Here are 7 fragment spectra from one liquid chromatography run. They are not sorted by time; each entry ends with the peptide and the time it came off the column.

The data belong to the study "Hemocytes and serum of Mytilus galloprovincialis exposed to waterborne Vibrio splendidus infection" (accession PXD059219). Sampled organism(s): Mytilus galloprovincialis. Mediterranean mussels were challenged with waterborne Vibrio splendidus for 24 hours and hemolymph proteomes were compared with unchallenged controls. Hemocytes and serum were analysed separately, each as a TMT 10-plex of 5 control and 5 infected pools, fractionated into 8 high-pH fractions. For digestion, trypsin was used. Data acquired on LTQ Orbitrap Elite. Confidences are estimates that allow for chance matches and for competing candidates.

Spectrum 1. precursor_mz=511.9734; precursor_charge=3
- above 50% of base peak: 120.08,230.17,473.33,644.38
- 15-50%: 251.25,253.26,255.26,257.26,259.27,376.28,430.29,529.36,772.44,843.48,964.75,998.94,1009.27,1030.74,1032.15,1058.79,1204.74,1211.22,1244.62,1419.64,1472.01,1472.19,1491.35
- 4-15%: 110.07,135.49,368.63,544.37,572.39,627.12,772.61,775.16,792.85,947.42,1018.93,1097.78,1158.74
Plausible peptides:
1) [+229.1629]-SLVDQAFAPK[+229.1629], 99%
Labelled peaks: imm F at 120.08 | cleaved tag at 230.17 | y1+ at 376.28 | b2+ at 430.29 | y2+ at 473.33 | b3+ at 529.36 | y3+ at 544.37 | b4+ at 644.38 | b5+ at 772.44 | b6+ at 843.48
RT (min): 119.7

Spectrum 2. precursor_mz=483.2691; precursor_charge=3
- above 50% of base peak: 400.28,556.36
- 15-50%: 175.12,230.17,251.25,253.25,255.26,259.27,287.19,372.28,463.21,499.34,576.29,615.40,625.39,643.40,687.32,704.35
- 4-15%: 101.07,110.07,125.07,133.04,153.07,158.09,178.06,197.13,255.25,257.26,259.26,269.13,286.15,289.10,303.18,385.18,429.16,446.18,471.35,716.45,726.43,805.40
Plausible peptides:
1) [+229.1629]-GLVGSTQIC[+57.0215]QR, 99%
Labelled peaks: imm Q at 101.07 | imm C(cam) at 133.04 | y1-NH3+ at 158.09 | y1+ at 175.12 | cleaved tag at 230.17 | y2-NH3+ at 286.15 | b1+ at 287.19 | C[+57.0215]Q internal at 289.10 | y2+ at 303.18 | a2+ at 372.28 | b2+ at 400.28 | y3-NH3+ at 446.18 | y3+ at 463.21 | a3+ at 471.35 | b3+ at 499.34 | b4+ at 556.36 | y4+ at 576.29 | a5+ at 615.40 | b5-H2O+ at 625.39 | b5+ at 643.40 | y5-NH3+ at 687.32 | y5+ at 704.35 | b6-H2O+ at 726.43 | y6+ at 805.40
RT (min): 76.7

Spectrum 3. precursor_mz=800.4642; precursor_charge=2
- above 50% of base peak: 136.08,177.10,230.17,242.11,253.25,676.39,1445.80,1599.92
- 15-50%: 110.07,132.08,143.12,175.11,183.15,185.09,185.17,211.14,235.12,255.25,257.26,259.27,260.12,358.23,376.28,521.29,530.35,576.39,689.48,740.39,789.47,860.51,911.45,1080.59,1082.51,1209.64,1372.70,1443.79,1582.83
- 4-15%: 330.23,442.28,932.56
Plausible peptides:
1) [+229.1629]-QYFGADISLK[+229.1629], 99%
Labelled peaks: imm Y at 136.08 | cleaved tag at 230.17 | a1+ at 330.23 | b1+ at 358.23 | y1+ at 376.28 | b2+ at 521.29 | y3+ at 576.39 | y4+ at 689.48 | b6+ at 911.45 | y7+ at 932.56 | parent+ at 1599.92
RT (min): 132.1

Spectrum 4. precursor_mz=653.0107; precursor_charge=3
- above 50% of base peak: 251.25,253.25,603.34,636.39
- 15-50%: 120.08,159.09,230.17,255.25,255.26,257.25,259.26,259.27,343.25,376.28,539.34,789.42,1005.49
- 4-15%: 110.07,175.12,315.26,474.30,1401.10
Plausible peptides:
1) [+229.1629]-LMEWTDTTNPYK[+229.1629], 99%
Labelled peaks: imm W at 159.09 | cleaved tag at 230.17 | a1+ at 315.26 | b1+ at 343.25 | y1+ at 376.28 | b2+ at 474.30 | y2+ at 539.34 | b3+ at 603.34 | y3+ at 636.39 | b4+ at 789.42 | b6+ at 1005.49
RT (min): 141.2

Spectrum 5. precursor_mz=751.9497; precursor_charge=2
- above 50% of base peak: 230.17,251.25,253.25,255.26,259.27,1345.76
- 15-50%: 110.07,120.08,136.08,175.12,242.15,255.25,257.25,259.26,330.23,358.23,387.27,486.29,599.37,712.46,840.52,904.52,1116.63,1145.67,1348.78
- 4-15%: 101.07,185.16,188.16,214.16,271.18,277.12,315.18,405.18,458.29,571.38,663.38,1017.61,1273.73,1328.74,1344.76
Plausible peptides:
1) [+229.1629]-QQILQFEVLR, 99%
Labelled peaks: imm Q at 101.07 | imm F at 120.08 | y1+ at 175.12 | cleaved tag at 230.17 | y2-NH3+ at 271.18 | a1+ at 330.23 | b1+ at 358.23 | y3+ at 387.27 | QFE internal at 405.18 | a2+ at 458.29 | b2+ at 486.29 | a3+ at 571.38 | b3+ at 599.37 | y5+ at 663.38 | b4+ at 712.46 | b5+ at 840.52 | y7+ at 904.52 | y8+ at 1017.61 | b7+ at 1116.63 | y9+ at 1145.67
RT (min): 138.1

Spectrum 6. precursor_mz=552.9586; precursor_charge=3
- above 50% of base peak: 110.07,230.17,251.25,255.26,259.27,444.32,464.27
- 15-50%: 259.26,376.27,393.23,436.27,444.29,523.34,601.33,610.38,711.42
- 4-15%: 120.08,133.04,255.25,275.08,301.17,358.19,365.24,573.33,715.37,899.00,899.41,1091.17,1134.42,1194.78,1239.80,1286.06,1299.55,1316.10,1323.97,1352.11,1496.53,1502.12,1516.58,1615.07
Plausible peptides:
1) [+229.1629]-YAHNC[+57.0215]ATSFK[+229.1629], 99%
Labelled peaks: imm H at 110.07 | imm F at 120.08 | imm C(cam) at 133.04 | cleaved tag at 230.17 | NC[+57.0215] internal at 275.08 | b3++ at 301.17 | b4++ at 358.19 | a1+ at 365.24 | y1+ at 376.27 | b1+ at 393.23 | a2+ at 436.27 | b2+ at 464.27 | y2+ at 523.34 | a3+ at 573.33 | b3+ at 601.33 | y3+ at 610.38 | y4+ at 711.42 | b4+ at 715.37
RT (min): 62.8

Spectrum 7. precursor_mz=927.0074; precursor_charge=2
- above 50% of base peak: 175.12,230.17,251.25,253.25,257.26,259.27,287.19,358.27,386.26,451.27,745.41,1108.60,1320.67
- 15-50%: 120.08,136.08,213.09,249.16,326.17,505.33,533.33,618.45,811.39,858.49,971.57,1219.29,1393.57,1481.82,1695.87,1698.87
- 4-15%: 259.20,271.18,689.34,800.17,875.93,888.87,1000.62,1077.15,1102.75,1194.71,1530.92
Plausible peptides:
1) [+229.1629]-GVFPDLLATSGDYLR, 99%
Labelled peaks: imm F at 120.08 | imm Y at 136.08 | y1+ at 175.12 | PD internal at 213.09 | cleaved tag at 230.17 | a1+ at 259.20 | y2-NH3+ at 271.18 | b1+ at 287.19 | PDL internal at 326.17 | a2+ at 358.27 | b2+ at 386.26 | y3+ at 451.27 | a3+ at 505.33 | b3+ at 533.33 | b5+ at 745.41 | y7+ at 811.39 | b6+ at 858.49 | b7+ at 971.57 | y10+ at 1108.60 | y12+ at 1320.67
RT (min): 173.9